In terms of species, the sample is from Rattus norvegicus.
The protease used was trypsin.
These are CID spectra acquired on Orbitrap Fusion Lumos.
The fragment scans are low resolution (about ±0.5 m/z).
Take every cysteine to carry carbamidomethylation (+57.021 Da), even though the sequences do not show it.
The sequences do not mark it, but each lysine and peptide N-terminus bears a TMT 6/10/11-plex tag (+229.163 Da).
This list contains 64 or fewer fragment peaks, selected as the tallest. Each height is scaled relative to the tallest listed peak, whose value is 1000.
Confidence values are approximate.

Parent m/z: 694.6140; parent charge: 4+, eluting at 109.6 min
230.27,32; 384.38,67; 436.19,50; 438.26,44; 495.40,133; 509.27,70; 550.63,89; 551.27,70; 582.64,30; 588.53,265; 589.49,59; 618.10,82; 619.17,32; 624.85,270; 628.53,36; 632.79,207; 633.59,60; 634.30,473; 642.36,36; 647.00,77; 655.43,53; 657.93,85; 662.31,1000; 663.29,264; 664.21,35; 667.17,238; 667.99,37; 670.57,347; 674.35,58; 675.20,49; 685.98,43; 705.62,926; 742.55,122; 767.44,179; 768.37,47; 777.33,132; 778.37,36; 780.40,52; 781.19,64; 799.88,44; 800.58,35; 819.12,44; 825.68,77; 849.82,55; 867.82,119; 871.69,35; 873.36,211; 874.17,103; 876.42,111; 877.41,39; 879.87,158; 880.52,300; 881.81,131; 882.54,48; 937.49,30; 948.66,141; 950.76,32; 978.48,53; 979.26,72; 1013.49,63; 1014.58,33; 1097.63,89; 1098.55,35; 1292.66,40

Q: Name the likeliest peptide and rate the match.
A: AHLSELHCDKLHVDPENFR (confidence 0.99)

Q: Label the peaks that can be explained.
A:
| m/z | ion |
|---|---|
| 384.38 | b5++ |
| 436.19 | y3 |
| 438.26 | b2 |
| 495.40 | y10+++ |
| 509.27 | b7++ |
| 550.63 | b10+++ |
| 551.27 | b3 |
| 588.53 | b11+++ |
| 632.79 | y13+++ |
| 634.30 | b12+++ |
| 647.00 | b9++ |
| 662.31 | y5 |
| 663.29 | y5 13C |
| 667.17 | b13+++ |
| 670.57 | y14+++ |
| 705.62 | b14+++ |
| 742.55 | y10++ |
| 767.44 | b5 |
| 768.37 | b5 13C |
| 777.33 | y6 |
| 778.37 | y6 13C |
| 799.88 | y11++ |
| 867.82 | b18+++ |
| 876.42 | y7 |
| 877.41 | y7 13C |
| 879.87 | y12++ |
| 880.52 | b6 |
| 881.81 | b11++ |
| 948.66 | y13++ |
| 950.76 | b12++ |
| 1013.49 | y8 |
| 1014.58 | y8 13C |
| 1292.66 | b9 |